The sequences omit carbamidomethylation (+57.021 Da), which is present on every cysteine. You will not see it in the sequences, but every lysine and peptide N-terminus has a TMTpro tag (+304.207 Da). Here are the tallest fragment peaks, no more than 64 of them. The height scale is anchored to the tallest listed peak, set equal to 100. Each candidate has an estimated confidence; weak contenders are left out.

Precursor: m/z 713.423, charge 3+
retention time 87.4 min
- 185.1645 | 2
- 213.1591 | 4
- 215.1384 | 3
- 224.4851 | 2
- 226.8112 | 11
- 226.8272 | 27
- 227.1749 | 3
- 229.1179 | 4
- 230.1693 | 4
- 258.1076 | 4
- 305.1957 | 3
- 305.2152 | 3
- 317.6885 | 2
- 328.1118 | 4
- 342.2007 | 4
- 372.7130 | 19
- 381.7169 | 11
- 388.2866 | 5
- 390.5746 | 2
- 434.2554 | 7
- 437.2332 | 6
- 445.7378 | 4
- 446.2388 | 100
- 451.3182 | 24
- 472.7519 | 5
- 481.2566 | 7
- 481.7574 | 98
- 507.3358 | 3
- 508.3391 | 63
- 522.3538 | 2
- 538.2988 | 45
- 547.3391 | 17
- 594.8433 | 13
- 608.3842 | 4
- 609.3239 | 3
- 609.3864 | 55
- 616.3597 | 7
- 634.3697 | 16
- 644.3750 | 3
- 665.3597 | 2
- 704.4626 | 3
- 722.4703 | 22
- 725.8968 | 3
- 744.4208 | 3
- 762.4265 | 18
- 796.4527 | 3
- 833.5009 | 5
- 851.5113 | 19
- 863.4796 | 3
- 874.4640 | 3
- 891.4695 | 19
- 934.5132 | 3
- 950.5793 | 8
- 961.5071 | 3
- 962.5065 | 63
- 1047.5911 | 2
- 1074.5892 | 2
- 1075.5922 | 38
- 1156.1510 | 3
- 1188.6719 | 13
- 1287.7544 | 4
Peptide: ELSQEALLVELTGK
Conf.: firm, 99%
Not ruled out: -
PTMs: only the fixed ones
Calculated monoisotopic mass: 2137.2491 Da
Intensity explained: 52%
Protein's organism: Bdellovibrio bacteriovorus
Measured neutral mass: 2137.247 Da
Stretches of unproven order: none
Fragment ions:
- 185.1645 | 2 (LV-28 internal)
- 213.1591 | 4 (LV internal)
- 215.1384 | 3 (LT internal)
- 224.4851 | 2 (?)
- 226.8112 | 11 (?)
- 226.8272 | 27 (?)
- 227.1749 | 3 (LL internal)
- 229.1179 | 4 (VE internal)
- 230.1693 | 4 (?)
- 258.1076 | 4 (QE internal)
- 305.1957 | 3 (y3^2)
- 305.2152 | 3 (whole tag)
- 317.6885 | 2 (?)
- 328.1118 | 4 (?)
- 342.2007 | 4 (LVE internal)
- 372.7130 | 19 (?)
- 381.7169 | 11 (?)
- 388.2866 | 5 (?)
- 390.5746 | 2 (?)
- 434.2554 | 7 (b1)
- 437.2332 | 6 (?)
- 445.7378 | 4 (?)
- 446.2388 | 100 (?)
- 451.3182 | 24 (y1)
- 472.7519 | 5 (?)
- 481.2566 | 7 (?)
- 481.7574 | 98 (?)
- 507.3358 | 3 (?)
- 508.3391 | 63 (y2)
- 522.3538 | 2 (?)
- 538.2988 | 45 (?)
- 547.3391 | 17 (b2)
- 594.8433 | 13 (?)
- 608.3842 | 4 (?)
- 609.3239 | 3 (?)
- 609.3864 | 55 (y3)
- 616.3597 | 7 (b3-18)
- 634.3697 | 16 (b3)
- 644.3750 | 3 (?)
- 665.3597 | 2 (?)
- 704.4626 | 3 (y4-18)
- 722.4703 | 22 (y4)
- 725.8968 | 3 (?)
- 744.4208 | 3 (b4-18)
- 762.4265 | 18 (b4)
- 796.4527 | 3 (?)
- 833.5009 | 5 (y5-18)
- 851.5113 | 19 (y5)
- 863.4796 | 3 (a5)
- 874.4640 | 3 (?)
- 891.4695 | 19 (b5)
- 934.5132 | 3 (a6)
- 950.5793 | 8 (y6)
- 961.5071 | 3 (?)
- 962.5065 | 63 (b6)
- 1047.5911 | 2 (a7)
- 1074.5892 | 2 (?)
- 1075.5922 | 38 (b7)
- 1156.1510 | 3 (?)
- 1188.6719 | 13 (b8)
- 1287.7544 | 4 (?)

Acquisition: In terms of species, the sample is from Bdellovibrio bacteriovorus HD100. Sample details: strain: HD100 and K-12 MG1655; material: cell pellet; genotype: wild type; medium: Ca/HEPES buffer. Peptides were generated by digestion with trypsin. Which instrument? Orbitrap Fusion Lumos.